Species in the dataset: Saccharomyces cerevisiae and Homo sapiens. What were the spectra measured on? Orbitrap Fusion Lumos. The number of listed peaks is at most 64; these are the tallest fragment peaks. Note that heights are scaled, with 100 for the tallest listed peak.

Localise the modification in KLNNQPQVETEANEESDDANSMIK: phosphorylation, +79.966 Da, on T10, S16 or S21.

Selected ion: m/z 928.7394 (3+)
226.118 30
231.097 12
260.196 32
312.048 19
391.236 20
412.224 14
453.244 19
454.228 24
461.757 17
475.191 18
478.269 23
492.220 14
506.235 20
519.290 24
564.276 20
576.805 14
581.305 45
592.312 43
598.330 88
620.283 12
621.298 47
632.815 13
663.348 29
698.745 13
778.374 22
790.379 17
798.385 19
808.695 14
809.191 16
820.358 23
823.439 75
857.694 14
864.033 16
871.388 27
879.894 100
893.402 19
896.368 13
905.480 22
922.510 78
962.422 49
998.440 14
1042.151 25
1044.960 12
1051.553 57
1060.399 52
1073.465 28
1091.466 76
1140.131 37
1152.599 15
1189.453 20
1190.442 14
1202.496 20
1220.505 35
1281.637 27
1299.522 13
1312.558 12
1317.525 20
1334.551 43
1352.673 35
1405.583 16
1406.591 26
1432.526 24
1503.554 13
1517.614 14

S16 is the modified position, so the peptide reads KLNNQPQVETEANEES(ph)DDANSMIK. Ion evidence (y(4) at 478.269, y(5) at 592.312 and y(6) at 663.348) fits S16, not S21. The ions y(9) at 1060.399, b(11) at 1281.637 and b(12) at 1352.673 fit S16 and not T10.

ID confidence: 0.99
Fragment annotation:
* 226.118 = QP internal
* 231.097 = ET internal
* 260.196 = y(2)
* 391.236 = y(3)
* 412.224 = b(7)++
* 453.244 = b(4)-NH3
* 454.228 = PQVE internal
* 461.757 = b(8)++
* 478.269 = y(4)
* 576.805 = b(10)++
* 581.305 = b(5)-NH3
* 592.312 = y(5)
* 598.330 = b(5)
* 632.815 = b(11)-NH3++
* 663.348 = y(6)
* 778.374 = y(7)
* 798.385 = b(14)++
* 823.439 = b(7)
* 893.402 = y(8)
* 905.480 = b(8)-NH3
* 922.510 = b(8)
* 962.422 = y(9)-H3PO4
* 1044.960 = y(19)-H3PO4++
* 1051.553 = b(9)
* 1060.399 = y(9)
* 1091.466 = y(10)-H3PO4
* 1152.599 = b(10)
* 1220.505 = y(11)-H3PO4
* 1281.637 = b(11)
* 1334.551 = y(12)-H3PO4
* 1352.673 = b(12)
* 1405.583 = y(13)-H3PO4
* 1406.591 = y(13)-H3PO4 13C
* 1432.526 = y(12)
* 1503.554 = y(13)